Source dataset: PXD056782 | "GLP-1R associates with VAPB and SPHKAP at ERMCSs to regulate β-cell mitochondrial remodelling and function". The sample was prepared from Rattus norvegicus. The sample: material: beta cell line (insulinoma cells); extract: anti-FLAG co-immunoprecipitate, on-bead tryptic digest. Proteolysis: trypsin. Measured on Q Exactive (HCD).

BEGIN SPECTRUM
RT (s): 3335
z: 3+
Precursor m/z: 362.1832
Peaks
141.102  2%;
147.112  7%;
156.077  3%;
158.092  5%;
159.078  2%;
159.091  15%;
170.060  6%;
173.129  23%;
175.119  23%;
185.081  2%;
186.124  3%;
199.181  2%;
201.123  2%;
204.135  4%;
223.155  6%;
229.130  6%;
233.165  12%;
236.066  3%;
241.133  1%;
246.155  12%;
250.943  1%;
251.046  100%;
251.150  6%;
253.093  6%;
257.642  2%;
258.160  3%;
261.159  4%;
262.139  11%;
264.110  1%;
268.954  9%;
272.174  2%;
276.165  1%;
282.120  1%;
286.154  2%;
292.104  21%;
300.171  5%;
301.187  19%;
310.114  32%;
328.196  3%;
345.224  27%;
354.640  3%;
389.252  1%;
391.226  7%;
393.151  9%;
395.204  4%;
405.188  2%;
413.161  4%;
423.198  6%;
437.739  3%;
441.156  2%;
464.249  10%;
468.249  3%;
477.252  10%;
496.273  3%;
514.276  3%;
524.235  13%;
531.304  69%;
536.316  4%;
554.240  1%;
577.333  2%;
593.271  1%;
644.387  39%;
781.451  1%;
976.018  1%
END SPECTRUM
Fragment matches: 175.119 (y1 +R); 246.155 (y2 +A); 345.224 (y3 +V); 531.304 (y4 +W); 644.387 (y5 +L); 781.451 (y6 +H); 391.226 (y6^2); 477.252 (y8^2 +GD); 441.156 (b4); 554.240 (b5 +L); 158.092 (y1-NH3); 229.130 (y2-NH3); 328.196 (y3-NH3); 514.276 (y4-NH3); 257.642 (y4-NH3^2); 468.249 (y8-H2O^2); 413.161 (a4); 310.114 (int GDH); 423.198 (int GDHL); 159.091 (imm. W)
Candidates, best first:
1. MGDHLWVAR: very strong, 99%
Mass error: -0.6 ppm; Backbone bonds with an ion: 7 of 8; Measured neutral mass: 1083.528 Da; Order not shown by the fragments: G2-D3